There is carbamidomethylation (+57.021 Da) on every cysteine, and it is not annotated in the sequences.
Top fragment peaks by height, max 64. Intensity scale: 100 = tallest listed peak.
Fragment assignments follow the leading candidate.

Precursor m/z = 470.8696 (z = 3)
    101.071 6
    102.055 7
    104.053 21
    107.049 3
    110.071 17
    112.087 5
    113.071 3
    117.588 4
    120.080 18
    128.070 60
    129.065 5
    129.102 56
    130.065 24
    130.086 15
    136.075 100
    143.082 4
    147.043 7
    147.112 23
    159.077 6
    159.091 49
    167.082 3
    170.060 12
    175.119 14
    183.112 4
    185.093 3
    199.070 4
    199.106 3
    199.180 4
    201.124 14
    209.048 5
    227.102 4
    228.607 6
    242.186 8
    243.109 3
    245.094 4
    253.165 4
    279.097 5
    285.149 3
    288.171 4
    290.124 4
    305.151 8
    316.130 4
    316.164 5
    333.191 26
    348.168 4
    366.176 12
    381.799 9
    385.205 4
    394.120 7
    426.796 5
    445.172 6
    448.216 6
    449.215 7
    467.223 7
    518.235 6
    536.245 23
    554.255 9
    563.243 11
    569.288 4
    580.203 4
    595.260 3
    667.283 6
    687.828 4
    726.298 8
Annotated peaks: immonium Y 136.075 | y1-18 129.102 | immonium W 159.091 | y2 333.191 | y1 147.112 | b5-18 536.245 | immonium M 104.053 | immonium H 110.071 | y1-17 130.086 | a2 201.124 | b3 366.176 | y4 563.243 | b5 554.255 | internal YDD 394.120 | b4-18 449.215 | b4 467.223 | y3 448.216 | b6-18 667.283 | y2-17 316.164 | internal YD 279.097 | b3-18 348.168 | internal YDDW 580.203
Assignment: DIHTSMYDDWK (prob. 99%)
Formula: C62H87N15O21S; Monoisotopic mass: 1409.5922 Da; Precursor error: -3.7 ppm; Intensity explained: 58%; Cleavages seen: 7 of 10; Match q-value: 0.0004; Residues the ladder does not order: D1-H3, M6-Y7

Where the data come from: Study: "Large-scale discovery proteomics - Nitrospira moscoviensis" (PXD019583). Taxon: Nitrospira moscoviensis. Recorded for this sample: run type: fraction series; strain: M-1; genome: NZ_CP011801.1; material: cells; medium: NOB mineral salts medium with nitrite; setting: membrane bioreactor, steady state; extract: soluble protein fraction, high pH reversed-phase fractionated; fraction: high pH fraction 3. Enzymatic digestion was performed using trypsin. MS instrument: Q Exactive.